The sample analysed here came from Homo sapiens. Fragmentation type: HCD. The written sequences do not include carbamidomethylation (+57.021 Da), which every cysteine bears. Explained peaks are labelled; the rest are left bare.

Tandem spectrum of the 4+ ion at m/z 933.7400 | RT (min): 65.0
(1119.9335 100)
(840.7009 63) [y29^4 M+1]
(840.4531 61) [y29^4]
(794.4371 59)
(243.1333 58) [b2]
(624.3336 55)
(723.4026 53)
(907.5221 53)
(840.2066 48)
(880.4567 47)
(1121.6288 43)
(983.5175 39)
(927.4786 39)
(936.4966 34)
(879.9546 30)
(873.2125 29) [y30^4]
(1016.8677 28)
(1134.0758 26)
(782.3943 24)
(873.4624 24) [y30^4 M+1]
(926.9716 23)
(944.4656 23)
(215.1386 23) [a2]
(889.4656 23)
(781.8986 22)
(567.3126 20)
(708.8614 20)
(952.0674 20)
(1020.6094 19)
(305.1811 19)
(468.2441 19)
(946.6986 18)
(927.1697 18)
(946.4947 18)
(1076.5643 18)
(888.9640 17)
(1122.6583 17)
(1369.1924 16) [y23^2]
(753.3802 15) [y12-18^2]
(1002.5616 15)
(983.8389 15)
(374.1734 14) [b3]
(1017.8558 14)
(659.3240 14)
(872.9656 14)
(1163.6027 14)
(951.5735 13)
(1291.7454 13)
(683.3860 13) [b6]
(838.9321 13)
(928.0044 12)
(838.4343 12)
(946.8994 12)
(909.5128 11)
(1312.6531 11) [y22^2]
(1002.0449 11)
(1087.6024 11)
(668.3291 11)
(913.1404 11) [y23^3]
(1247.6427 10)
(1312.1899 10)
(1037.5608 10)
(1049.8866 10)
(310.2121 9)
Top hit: ELMPLVVNVLENLDSVLSENQEHEVELELLRE (0.50)
Observed mass: 3730.931 Da